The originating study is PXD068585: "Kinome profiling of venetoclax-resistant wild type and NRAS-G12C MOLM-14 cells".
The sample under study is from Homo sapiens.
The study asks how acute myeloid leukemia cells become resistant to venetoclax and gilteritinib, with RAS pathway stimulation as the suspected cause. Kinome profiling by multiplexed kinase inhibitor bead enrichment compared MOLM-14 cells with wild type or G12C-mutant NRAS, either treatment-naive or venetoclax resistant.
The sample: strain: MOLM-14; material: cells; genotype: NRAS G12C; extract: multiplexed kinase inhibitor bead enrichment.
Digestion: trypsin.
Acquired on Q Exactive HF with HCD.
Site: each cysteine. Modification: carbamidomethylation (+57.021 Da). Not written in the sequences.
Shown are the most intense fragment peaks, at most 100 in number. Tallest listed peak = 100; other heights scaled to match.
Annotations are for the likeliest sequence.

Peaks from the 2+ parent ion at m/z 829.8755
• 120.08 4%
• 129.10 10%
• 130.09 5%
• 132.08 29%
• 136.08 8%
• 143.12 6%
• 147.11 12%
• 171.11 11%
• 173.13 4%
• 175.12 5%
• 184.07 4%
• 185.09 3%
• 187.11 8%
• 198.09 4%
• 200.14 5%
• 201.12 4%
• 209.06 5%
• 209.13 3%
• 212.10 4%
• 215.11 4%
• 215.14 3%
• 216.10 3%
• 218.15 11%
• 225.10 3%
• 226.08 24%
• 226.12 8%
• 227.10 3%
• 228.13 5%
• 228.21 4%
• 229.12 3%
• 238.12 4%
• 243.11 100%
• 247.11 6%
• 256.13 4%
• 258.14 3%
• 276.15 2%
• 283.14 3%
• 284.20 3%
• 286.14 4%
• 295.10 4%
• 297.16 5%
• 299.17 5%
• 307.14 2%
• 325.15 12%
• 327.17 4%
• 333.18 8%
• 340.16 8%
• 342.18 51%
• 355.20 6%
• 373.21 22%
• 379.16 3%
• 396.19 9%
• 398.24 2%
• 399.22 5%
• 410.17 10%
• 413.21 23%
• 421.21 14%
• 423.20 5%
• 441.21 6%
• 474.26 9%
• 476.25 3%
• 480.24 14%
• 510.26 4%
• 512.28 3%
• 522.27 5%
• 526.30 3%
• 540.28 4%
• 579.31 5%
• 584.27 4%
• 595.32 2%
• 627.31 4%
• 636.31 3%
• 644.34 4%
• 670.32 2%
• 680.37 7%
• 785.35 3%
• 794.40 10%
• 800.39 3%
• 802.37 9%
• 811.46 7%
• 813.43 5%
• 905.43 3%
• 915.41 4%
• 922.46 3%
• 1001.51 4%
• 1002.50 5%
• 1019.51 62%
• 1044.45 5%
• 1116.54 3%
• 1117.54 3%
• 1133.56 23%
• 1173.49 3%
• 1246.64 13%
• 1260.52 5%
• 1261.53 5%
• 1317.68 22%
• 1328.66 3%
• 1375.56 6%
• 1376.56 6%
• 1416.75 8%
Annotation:
y3+ 373.21
y1+ 147.11
b2+ 171.11
y1-H2O+ 129.10
y4+ 474.26
Y immonium 136.08
y11+ isotope 1376.56
y3-H2O+ 355.20
y11+ 1375.56
a2+ 143.12
y8+ 1044.45
y10+ isotope 1261.53
y1-NH3+ 130.09
y10+ 1260.52
b4+ 399.22
y7+ 915.41
y2-H2O+ 258.14
y9+ 1173.49
y6+ 800.39
b3+ 284.20
y2+ 276.15
Candidate: LGLDSEEDYYTPQ[Deamidated]K
Certainty: 90%
Modified residues: deamidation on Q13
Formula: C73H107N15O29
Mass error: +0.3 ppm
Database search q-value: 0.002
Source protein: Serine/threonine-protein kinase Nek9 (NEK9, Q8TD19)
Species: Homo sapiens